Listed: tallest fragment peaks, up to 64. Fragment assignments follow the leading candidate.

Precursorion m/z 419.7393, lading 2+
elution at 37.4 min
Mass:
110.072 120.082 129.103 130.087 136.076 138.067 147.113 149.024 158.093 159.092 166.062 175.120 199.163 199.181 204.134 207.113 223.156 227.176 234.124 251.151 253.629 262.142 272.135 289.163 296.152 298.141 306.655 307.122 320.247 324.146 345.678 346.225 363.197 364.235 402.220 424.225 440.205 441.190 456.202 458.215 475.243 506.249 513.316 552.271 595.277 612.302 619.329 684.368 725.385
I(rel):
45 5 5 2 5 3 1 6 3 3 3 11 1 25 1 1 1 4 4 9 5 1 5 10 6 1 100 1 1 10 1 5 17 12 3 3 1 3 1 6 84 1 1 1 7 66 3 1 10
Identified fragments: 175.12 y1, 289.16 y2, 475.24 y3, 612.30 y4, 306.66 y4++, 725.39 y5, 363.20 y5++, 227.18 b2, 364.24 b3, 158.09 y1-NH3, 272.14 y2-NH3, 458.22 y3-NH3, 595.28 y4-NH3, 298.14 y4-NH3++, 346.23 b3-H2O, 199.18 a2, 223.16 int LH-CO, 251.15 int LH, 296.15 int HW-CO, 324.15 int HW, 110.07 imm H, 159.09 imm W
Best match: LLHWNR
Certainty: almost certain, 99%
Calculated mass: 837.4610 Da
Precursor error: +3.7 ppm
Matched intensity: 87%
Cleavages seen: 5 of 5
Organism: Homo sapiens
Observed mass: 837.464 Da

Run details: Sample species: Homo sapiens. Fragment ions were generated by HCD.